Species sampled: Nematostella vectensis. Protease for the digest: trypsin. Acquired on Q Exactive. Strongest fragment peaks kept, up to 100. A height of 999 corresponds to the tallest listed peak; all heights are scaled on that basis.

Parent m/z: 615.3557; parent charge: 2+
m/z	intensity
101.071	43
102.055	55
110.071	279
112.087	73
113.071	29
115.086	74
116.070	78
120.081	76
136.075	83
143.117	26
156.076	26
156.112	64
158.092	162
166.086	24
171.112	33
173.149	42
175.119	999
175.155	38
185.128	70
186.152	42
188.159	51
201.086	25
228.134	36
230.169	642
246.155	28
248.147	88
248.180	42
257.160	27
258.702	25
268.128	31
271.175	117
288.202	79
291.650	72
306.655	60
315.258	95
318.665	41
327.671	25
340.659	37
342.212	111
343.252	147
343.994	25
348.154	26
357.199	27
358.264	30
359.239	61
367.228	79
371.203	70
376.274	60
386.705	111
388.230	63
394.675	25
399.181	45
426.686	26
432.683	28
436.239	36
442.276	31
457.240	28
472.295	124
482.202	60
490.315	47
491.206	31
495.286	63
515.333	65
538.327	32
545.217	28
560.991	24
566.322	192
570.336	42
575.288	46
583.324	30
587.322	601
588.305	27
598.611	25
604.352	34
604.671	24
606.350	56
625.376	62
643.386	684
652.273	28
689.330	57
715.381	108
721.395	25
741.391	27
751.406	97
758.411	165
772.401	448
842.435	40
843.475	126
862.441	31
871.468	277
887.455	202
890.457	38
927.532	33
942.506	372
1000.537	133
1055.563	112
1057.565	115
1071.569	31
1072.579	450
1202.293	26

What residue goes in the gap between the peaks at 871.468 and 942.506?
The residue matching the gap of 71.038 is alanine (A), residue mass 71.037.

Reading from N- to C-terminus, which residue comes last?
Residue: arginine (R).

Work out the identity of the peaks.
175.119 = y1 +R; 288.202 = y2 +L; 359.239 = y3 +A; 515.333 = y5 +GV; 643.386 = y6 +Q; 758.411 = y7 +D; 887.455 = y8 +E; 343.252 = b1 +(+229.16)-L; 472.295 = b2 +E; 587.322 = b3 +D; 715.381 = b4 +Q; 772.401 = b5 +G; 871.468 = b6 +V; 942.506 = b7 +A; 158.092 = y1-NH3; 271.175 = y2-NH3; 342.212 = y3-NH3; 741.391 = y7-NH3; 315.258 = a1; 843.475 = a6; 606.350 = precursor-H2O(2+); 143.117 = int. VA-CO; 171.112 = int. VA; 185.128 = int. AL; 228.134 = int. GVA; 101.071 = immonium Q; 102.055 = immonium E; 112.087 = immonium R-NH3; 230.169 = cleaved tag

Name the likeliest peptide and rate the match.
(+229.16)-LEDQGVALR (0.99)

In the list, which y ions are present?
y1, y2, y3, y5, y6, y7 and y8.

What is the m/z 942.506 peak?
The signal at m/z 942.506 corresponds to b7, namely the first 7 residues (LEDQGVA), charge 1+.

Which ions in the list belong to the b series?
b1, b2, b3, b4, b5, b6 and b7.

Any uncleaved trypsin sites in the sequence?
The peptide contains none.